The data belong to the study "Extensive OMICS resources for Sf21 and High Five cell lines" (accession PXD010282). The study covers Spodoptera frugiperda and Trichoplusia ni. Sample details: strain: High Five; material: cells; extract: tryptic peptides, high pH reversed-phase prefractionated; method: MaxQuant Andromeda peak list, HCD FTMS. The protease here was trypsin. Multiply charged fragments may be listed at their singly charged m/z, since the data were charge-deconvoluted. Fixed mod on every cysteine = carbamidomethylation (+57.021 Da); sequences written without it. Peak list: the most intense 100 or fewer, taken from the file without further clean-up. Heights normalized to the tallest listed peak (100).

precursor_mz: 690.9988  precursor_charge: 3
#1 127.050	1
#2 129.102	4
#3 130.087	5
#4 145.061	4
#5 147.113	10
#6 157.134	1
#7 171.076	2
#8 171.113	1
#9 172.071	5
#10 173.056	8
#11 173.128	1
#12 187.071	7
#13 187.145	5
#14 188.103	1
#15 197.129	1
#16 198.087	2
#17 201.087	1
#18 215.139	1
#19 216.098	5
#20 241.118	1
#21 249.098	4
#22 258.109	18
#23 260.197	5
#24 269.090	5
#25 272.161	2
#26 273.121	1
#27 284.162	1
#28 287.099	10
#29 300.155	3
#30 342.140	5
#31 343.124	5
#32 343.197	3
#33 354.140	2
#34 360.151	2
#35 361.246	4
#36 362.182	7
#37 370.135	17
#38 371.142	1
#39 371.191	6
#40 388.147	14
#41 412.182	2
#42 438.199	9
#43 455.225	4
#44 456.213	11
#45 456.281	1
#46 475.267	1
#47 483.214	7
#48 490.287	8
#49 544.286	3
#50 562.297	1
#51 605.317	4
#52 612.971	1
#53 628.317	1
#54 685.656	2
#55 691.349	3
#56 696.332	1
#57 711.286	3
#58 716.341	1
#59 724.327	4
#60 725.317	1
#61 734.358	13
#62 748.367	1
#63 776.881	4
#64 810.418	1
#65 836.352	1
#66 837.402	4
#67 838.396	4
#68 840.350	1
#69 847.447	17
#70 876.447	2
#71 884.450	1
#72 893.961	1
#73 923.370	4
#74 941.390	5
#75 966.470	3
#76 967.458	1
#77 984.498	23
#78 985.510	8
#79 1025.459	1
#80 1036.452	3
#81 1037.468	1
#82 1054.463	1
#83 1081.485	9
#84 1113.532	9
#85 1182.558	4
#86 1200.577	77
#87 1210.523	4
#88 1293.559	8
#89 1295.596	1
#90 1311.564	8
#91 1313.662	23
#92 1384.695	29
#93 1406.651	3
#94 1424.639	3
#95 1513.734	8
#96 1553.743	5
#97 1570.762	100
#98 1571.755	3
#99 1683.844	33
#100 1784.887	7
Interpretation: DGNTLGEAISEHLEDETIK (prob. 99%)
Mods: none | Molecular formula: C86H139N23O36 | Theoretical neutral mass: 2069.9753 Da | Precursor mass error: -0.4 ppm | Intensity explained: 76% | Bond coverage: 16 of 18 | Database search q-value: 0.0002 | Protein: Protein penguin (LOC113492123, A0A7E5VAD4) | Location: 571-589 | Protein's organism: Trichoplusia ni | Neutral mass: 2069.975 Da | Order not fixed by the main ion series: D1-G2, S10-E11
Labelled peaks: y1-18 = 129.10, y1-17 = 130.09, a2 = 145.06, y1 = 147.11, internal LG = 171.11, internal GN = 172.07, b2 = 173.06, internal GE = 187.07, internal TL-28 = 187.15, internal NT-28 = 188.10, internal TL-18 = 197.13, internal NT-18 = 198.09, internal EA = 201.09, internal TL = 215.14, internal NT = 216.10, internal GEA = 258.11, y2 = 260.20, b3-18 = 269.09, internal TLG = 272.16, internal GNT = 273.12, b3 = 287.10, internal LGE = 300.16, internal SEH = 354.14, a4 = 360.15, y3 = 361.25, b4-18 = 370.14, b4-18 13C = 371.14, internal LGEA = 371.19, b4 = 388.15, y4 = 490.29, y5 = 605.32, y6-18 = 716.34, y6 = 734.36, y13-18^2+ = 748.37, y14-18^2+ = 776.88, y7 = 847.45, y8 = 984.50, y8 13C = 985.51, y10-18 = 1182.56, y10 = 1200.58, y11 = 1313.66, y12 = 1384.70, y13 = 1513.73, y14-17 = 1553.74, y14 = 1570.76, y14 13C = 1571.76, y15 = 1683.84, y16 = 1784.89